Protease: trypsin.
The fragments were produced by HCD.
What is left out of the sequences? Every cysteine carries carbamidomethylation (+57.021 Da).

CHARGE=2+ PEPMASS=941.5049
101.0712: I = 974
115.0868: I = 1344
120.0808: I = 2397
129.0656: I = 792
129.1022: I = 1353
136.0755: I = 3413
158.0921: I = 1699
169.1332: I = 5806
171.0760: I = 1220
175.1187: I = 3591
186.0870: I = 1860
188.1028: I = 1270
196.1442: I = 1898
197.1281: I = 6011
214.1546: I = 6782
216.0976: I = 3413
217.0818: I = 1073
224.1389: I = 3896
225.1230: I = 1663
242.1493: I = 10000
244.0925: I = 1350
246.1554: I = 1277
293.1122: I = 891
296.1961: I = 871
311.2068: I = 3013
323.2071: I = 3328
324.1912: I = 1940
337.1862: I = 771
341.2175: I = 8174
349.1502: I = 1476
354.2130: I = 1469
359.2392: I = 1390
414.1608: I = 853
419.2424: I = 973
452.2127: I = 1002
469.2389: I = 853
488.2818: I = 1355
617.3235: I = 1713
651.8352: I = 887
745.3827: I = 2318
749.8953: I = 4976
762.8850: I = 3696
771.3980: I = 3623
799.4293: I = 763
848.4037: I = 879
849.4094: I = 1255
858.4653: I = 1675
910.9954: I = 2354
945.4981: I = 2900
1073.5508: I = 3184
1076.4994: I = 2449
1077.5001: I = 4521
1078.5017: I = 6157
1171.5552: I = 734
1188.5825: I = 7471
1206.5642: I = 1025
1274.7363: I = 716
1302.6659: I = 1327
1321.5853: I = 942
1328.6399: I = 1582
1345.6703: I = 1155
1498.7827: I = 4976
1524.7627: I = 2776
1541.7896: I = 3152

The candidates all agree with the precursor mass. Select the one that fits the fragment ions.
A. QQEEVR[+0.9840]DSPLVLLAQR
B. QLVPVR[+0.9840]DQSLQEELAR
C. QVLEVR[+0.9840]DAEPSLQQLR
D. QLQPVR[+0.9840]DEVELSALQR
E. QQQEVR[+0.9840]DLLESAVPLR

Option B. A count of matched b and y ions gives 1 for A, 15 for B, 4 for C, 2 for D and 1 for E.

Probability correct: 0.90
Fragment matches: 175.1187 [y1 +R], 246.1554 [y2 +A], 359.2392 [y3 +L], 488.2818 [y4 +E], 617.3235 [y5 +E], 745.3827 [y6 +Q], 858.4653 [y7 +L], 945.4981 [y8 +S], 1073.5508 [y9 +Q], 1188.5825 [y10 +D], 1345.6703 [y11 +R[+0.9840]], 1541.7896 [y13 +PV], 771.3980 [y13^2], 242.1493 [b2 +QL], 341.2175 [b3 +V], 158.0921 [y1-17], 1171.5552 [y10-17], 1328.6399 [y11-17], 1524.7627 [y13-17], 762.8850 [y13-17^2], 224.1389 [b2-18], 225.1230 [b2-17], 323.2071 [b3-18], 324.1912 [b3-17], 101.0712 [a1], 214.1546 [a2], 169.1332 [int(VP-28)], 188.1028 [int(QS-28)], 197.1281 [int(VP)], 216.0976 [int(QS)], 244.0925 [int(DQ)], 296.1961 [int(VPV)], 354.2130 [int(PVR[+0.9840])], 469.2389 [int(PVR[+0.9840]D)]